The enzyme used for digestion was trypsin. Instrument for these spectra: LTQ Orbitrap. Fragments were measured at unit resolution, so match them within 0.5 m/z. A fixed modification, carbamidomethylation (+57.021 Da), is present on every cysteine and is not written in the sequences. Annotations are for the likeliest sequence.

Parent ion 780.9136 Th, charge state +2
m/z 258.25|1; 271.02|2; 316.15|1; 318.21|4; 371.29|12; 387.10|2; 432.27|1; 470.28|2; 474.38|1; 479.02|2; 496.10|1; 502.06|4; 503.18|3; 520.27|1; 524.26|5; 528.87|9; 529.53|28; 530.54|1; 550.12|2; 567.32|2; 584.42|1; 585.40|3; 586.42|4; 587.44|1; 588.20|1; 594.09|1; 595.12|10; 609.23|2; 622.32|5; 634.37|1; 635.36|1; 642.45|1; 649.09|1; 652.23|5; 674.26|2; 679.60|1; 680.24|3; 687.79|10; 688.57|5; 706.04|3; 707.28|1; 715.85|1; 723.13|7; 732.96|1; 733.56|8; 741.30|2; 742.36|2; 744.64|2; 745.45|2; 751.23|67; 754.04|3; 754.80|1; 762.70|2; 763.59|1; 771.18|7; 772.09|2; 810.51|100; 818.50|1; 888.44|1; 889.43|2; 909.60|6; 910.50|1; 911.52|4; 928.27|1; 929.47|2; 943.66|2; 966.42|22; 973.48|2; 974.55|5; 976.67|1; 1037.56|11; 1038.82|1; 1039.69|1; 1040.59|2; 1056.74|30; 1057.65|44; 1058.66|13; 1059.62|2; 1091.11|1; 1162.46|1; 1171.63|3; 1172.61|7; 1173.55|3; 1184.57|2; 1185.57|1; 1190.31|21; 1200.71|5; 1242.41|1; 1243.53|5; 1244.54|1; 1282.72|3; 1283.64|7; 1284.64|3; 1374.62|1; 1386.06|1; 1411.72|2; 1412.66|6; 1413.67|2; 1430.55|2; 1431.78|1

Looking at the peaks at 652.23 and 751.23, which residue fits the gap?
Between the peaks lies a gap of 99.00, matching valine (V), for which the residue mass is 99.07.

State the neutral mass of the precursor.
It is 1559.813 Da, since (m/z − 1.00728) × 2 gives that value.

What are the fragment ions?
y3 +PVR 371.29; y7 810.51; y8 +V 909.60; y9 +G 966.42; y10 +A 1037.56; y11 +Y 1200.71; y12^2 +F 674.26; y14^2 +AA 745.45; b5 524.26; b6 +A 595.12; b7 +G 652.23; b8 +V 751.23; b12 1190.31; b8-18 733.56; b12-18 1172.61; y8+i 910.50

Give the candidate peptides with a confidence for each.
AAAFYAGVPENVPVR [99%]

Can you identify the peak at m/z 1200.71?
That peak, m/z 1200.71, is y11: the last 11 residues (YAGVPENVPVR), charge 1+.

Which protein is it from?
acetyl-CoA C-acyltransferase (Os02g0817700, Q84P96), residues 115 to 129; number of other genes with the same peptide: 1.

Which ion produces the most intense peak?
That peak, m/z 810.51, is y7: the last 7 residues (PENVPVR), charge 1+.

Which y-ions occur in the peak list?
y3, y7, y8, y9, y10, y11, y12 and y14.